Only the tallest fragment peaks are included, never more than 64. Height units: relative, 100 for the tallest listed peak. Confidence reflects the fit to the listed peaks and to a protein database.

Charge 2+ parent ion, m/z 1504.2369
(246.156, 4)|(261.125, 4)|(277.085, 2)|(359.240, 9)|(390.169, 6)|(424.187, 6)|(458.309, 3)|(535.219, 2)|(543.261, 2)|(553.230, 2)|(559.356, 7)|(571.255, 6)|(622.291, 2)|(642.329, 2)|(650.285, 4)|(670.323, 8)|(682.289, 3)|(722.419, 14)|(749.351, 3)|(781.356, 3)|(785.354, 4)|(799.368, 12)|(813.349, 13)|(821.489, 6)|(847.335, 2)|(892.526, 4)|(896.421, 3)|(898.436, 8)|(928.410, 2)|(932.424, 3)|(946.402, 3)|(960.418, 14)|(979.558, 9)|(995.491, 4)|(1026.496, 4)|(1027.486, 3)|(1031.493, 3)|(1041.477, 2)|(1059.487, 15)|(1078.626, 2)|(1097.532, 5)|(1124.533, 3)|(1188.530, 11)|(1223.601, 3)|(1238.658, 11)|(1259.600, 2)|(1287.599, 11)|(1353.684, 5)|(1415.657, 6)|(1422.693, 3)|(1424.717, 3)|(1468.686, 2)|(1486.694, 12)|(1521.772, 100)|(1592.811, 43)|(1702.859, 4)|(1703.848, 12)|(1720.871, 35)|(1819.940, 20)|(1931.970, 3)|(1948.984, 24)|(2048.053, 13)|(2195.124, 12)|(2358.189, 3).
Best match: LM[Oxidation]EPYYFVEVQAPADC[Carbamidomethyl]VSAVYTVLAR - near certain
Modifications: oxidation on M2 and carbamidomethylation on C16 | Molecular formula: C137H207N31O41S2 | Calculated monoisotopic mass: 3006.4507 Da | Precursor error: +2.8 ppm | Share of listed intensity explained: 93% | Bond coverage: 22 of 25 | Organism: Homo sapiens
Assignments: [(246.156, "y2"), (261.125, "b2"), (277.085, "internal M[Oxidation]E"), (359.240, "y3"), (390.169, "b3"), (424.187, "internal PYY"), (458.309, "y4"), (553.230, "internal EPYY"), (559.356, "y5"), (571.255, "internal PYYF"), (622.291, "a5"), (650.285, "b5"), (670.323, "internal PYYFV"), (722.419, "y6"), (749.351, "b6-CH4SO"), (785.354, "a6"), (799.368, "internal PYYFVE"), (813.349, "b6"), (821.489, "y7"), (892.526, "y8"), (896.421, "b7-CH4SO"), (932.424, "a7"), (960.418, "b7"), (979.558, "y9"), (995.491, "b8-CH4SO"), (1031.493, "a8"), (1041.477, "b8-H2O"), (1059.487, "b8"), (1078.626, "y10"), (1124.533, "b9-CH4SO"), (1188.530, "b9"), (1223.601, "b10-CH4SO"), (1238.658, "y11"), (1259.600, "a10"), (1287.599, "b10"), (1353.684, "y12"), (1415.657, "b11"), (1422.693, "b12-CH4SO"), (1424.717, "y13"), (1468.686, "b12-H2O"), (1486.694, "b12"), (1521.772, "y14"), (1592.811, "y15"), (1702.859, "y16-H2O"), (1703.848, "y16-NH3"), (1720.871, "y16"), (1819.940, "y17"), (1931.970, "y18-NH3"), (1948.984, "y18"), (2048.053, "y19"), (2195.124, "y20"), (2358.189, "y21")]

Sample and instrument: Organism: Homo sapiens. Recorded for this sample: strain: HEK293T; material: cells; treatment: control immunoprecipitation. Cleavage enzyme: trypsin. The technique used to fragment the peptides was HCD.